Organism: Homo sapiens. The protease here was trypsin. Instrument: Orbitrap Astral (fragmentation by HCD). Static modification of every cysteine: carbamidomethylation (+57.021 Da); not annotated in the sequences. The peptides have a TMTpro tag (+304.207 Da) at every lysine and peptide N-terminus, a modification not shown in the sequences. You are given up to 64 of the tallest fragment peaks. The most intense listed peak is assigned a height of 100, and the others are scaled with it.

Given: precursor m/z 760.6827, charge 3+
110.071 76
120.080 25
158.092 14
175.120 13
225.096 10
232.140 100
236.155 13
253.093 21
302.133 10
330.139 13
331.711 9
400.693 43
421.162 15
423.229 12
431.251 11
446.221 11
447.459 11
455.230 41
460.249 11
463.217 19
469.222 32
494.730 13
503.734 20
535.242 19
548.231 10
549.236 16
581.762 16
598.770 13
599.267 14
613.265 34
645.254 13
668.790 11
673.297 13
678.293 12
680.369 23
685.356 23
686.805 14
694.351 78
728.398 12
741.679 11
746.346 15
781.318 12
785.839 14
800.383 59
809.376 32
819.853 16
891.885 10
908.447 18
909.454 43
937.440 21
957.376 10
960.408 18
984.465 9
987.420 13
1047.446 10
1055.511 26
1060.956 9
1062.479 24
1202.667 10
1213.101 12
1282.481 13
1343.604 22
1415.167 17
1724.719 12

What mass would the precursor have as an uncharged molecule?
2279.026 Da, which is the difference m/z − 1.00728 multiplied by 3.

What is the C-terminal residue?
R, arginine.

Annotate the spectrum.
175.12 y1, 232.14 y2, 460.25 y4, 694.35 y6, 809.38 y7, 908.45 y8, 1055.51 y9, 1343.60 y11, 1724.72 y14, 685.36 b4, 800.38 b5, 400.69 b5++, 937.44 b6, 469.22 b6++, 549.24 b7++, 613.27 b8++, 686.81 b9++, 158.09 y1-NH3, 330.14 y3-NH3, 446.22 y8-NH3++, 678.29 b9-NH3++, 225.10 internal DH-CO, 253.09 internal DH, 302.13 internal VDS, 463.22 internal DSFL, 110.07 imm(H), 120.08 imm(F)

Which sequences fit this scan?
  GHGEDHCQFVDSFLDGR (firm)